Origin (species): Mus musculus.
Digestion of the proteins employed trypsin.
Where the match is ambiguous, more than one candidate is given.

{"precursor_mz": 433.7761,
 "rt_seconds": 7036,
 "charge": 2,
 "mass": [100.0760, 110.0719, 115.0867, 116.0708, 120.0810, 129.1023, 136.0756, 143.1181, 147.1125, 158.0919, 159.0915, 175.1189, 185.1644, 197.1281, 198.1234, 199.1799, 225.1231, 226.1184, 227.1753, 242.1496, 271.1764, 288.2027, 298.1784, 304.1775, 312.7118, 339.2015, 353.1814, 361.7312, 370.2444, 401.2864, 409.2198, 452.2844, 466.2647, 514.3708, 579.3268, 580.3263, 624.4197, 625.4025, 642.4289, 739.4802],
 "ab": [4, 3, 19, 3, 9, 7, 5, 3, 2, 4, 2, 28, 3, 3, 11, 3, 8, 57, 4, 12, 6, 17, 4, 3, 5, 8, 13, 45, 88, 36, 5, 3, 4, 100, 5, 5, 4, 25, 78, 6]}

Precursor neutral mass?
With 1.00728 as the proton mass, (m/z − 1.00728) × 2 = 865.538 Da.

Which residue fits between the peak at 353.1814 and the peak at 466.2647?
The gap equals 113.0833 and corresponds to leucine or isoleucine (L/I), which has a residue mass of 113.0841.

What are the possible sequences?
(fo)-VPQLILR - 0.90

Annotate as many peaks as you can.
- a1, 100.0760
- y1-NH3, 158.0919
- y1, 175.1189
- a2, 197.1281
- int PQ-CO, 198.1234
- int LI-CO, 199.1799
- b2, 225.1231
- int PQ, 226.1184
- int LI, 227.1753
- int QL, 242.1496
- y2-NH3, 271.1764
- y2, 288.2027
- int PQL, 339.2015
- b3, 353.1814
- y6-NH3²⁺, 361.7312
- y6²⁺, 370.2444
- y3, 401.2864
- int PQLI, 452.2844
- b4, 466.2647
- y4, 514.3708
- y5-NH3, 625.4025
- y5, 642.4289
- y6, 739.4802

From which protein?
Cytochrome P450 4B1 (Cyp4b1, Q64462), residues 487 to 493.

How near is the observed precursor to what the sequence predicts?
Calculation gives m/z 433.7765, hence an error of -1.0 ppm.

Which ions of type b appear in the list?
b2, b3 and b4.

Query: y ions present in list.
y1, y2, y3, y4, y5 and y6.